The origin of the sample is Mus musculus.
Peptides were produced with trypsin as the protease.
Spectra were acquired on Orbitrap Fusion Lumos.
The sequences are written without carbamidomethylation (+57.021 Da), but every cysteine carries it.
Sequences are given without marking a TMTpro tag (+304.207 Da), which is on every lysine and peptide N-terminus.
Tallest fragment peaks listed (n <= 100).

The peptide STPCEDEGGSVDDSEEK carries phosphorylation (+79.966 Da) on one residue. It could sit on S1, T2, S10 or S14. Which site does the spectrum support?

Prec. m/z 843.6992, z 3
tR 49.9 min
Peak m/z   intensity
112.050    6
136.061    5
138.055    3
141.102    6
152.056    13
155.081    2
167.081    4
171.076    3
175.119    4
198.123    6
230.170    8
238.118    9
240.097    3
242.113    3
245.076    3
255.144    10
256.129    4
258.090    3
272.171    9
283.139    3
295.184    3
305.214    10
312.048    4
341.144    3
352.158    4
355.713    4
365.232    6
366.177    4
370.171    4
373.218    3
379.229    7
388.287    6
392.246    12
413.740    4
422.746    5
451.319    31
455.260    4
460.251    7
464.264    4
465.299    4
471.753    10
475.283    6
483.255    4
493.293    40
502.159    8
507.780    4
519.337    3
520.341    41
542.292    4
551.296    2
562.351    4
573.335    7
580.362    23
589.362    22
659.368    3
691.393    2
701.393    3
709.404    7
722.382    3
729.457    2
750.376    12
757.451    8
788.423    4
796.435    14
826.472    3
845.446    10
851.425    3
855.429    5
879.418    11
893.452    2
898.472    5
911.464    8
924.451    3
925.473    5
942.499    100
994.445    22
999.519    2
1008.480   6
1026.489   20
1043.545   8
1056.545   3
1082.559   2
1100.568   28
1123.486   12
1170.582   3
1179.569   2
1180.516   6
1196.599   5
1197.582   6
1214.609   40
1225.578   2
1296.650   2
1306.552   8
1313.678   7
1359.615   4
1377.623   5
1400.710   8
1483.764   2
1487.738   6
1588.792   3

Take y4 at 796.435, y5 at 911.464 and y6 at 1026.489: this evidence fits S10 and not S14. When tested against b2 at 493.293, b4 at 750.376 and b6 at 994.445, the placement at S10 holds and the placement at T2 does not. There is a fit between b2 at 493.293, b4 at 750.376 and b6 at 994.445 and S10, and none between b2 at 493.293, b4 at 750.376 and b6 at 994.445 and S1. The site is S10, that is, STPCEDEGGS(ph)VDDSEEK.

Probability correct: 99%
Fragment matches:
305.214 → intact tag
392.246 → b1
451.319 → y1
465.299 → a2
475.283 → b2-18
493.293 → b2
502.159 → int PCED
562.351 → a3
580.362 → y2
691.393 → y3-18
709.404 → y3
722.382 → a4
750.376 → b4
796.435 → y4
851.425 → a5
879.418 → b5
893.452 → y5-18
911.464 → y5
994.445 → b6
1008.480 → y6-18
1026.489 → y6
1123.486 → b7
1180.516 → b8
1306.552 → b10-98